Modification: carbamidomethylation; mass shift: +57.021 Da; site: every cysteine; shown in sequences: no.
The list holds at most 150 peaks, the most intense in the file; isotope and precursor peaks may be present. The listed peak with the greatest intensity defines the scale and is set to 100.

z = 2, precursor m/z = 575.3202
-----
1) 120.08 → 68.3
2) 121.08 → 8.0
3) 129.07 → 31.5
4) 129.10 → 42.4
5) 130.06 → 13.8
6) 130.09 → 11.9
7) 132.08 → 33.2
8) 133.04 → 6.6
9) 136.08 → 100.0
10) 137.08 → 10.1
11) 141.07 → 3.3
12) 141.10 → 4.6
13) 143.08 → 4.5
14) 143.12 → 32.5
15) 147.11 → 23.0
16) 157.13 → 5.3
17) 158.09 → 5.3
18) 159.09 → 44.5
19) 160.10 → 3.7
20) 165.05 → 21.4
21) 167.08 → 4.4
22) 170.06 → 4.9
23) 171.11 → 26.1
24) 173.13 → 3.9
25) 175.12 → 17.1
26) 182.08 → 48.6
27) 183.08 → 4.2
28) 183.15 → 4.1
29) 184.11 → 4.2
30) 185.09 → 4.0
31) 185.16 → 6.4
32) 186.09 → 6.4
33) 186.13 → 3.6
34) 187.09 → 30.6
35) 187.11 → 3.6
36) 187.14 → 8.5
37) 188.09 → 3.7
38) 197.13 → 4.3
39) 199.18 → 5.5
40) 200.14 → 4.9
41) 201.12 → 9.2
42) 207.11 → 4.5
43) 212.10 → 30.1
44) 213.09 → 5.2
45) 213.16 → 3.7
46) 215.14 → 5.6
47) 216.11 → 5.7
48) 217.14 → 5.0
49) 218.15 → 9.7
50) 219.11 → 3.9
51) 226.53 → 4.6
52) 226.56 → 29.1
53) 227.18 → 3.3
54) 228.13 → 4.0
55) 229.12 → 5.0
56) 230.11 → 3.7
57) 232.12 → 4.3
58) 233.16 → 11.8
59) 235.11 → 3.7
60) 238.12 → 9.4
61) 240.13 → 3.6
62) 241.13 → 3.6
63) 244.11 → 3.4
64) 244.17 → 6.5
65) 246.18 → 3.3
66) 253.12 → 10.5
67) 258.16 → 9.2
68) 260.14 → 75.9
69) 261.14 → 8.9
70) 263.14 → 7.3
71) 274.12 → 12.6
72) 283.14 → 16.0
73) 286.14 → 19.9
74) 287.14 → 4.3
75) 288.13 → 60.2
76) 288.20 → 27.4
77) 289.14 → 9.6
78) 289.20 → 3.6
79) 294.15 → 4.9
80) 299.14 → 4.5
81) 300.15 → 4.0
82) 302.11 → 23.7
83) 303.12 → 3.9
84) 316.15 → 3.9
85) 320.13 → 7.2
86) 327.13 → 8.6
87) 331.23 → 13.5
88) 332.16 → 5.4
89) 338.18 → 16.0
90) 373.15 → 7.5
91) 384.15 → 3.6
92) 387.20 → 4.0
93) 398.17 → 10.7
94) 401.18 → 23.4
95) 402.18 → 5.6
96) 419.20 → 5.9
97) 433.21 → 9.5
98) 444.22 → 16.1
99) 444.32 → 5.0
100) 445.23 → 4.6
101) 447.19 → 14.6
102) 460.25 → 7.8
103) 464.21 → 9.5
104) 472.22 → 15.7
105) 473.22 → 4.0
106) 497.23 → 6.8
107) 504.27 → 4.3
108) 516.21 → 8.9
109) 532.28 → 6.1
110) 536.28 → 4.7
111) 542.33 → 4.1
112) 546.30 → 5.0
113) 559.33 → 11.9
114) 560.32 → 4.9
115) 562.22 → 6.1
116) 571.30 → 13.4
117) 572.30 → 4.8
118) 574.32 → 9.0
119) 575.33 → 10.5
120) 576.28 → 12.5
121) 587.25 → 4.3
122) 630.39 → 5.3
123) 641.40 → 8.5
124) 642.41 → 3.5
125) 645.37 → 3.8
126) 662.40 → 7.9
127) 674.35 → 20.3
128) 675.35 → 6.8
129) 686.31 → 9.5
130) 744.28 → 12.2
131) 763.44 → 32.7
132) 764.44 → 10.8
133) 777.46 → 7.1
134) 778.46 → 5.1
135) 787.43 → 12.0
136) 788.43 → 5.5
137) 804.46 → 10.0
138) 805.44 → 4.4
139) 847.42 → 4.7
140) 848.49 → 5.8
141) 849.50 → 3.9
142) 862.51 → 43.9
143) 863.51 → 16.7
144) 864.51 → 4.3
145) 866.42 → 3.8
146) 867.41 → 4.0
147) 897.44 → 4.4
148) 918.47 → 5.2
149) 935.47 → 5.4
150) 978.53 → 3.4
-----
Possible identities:
* TWVTSMILAK - 0.99
PTMs: none | Calculated mass: 1148.6264 Da | Precursor mass error: -0.5 ppm | Bond coverage: 7 of 9 | Protein's organism: Fervidobacterium pennivorans | Neutral mass: 1148.626 Da | Cleavage: one end was not made by the enzyme | Residues whose order the peaks leave open: T1-W2, S5-M6
Peak assignments: 147.11 = y1 +K; 218.15 = y2 +A; 331.23 = y3 +L; 444.32 = y4 +I; 662.40 = y6 +SM; 763.44 = y7 +T; 862.51 = y8 +V; 288.13 = b2 +TW; 387.20 = b3 +V; 129.10 = y1-H2O; 130.09 = y1-NH3; 200.14 = y2-H2O; 201.12 = y2-NH3; 645.37 = y6-NH3; 260.14 = a2; 320.13 = int. TSM; 332.16 = int. SMI; 419.20 = int. VTSM; 433.21 = int. TSMI; 159.09 = imm. W; 160.10 = imm. W isotope; 289.14 = b2 isotope; 764.44 = y7 isotope; 863.51 = y8 isotope

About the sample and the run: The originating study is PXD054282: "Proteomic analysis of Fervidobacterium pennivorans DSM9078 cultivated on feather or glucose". The sample was prepared from Fervidobacterium pennivorans DSM 9078. Proteins were subjected to digestion with trypsin. Acquired on Orbitrap Exploris 480.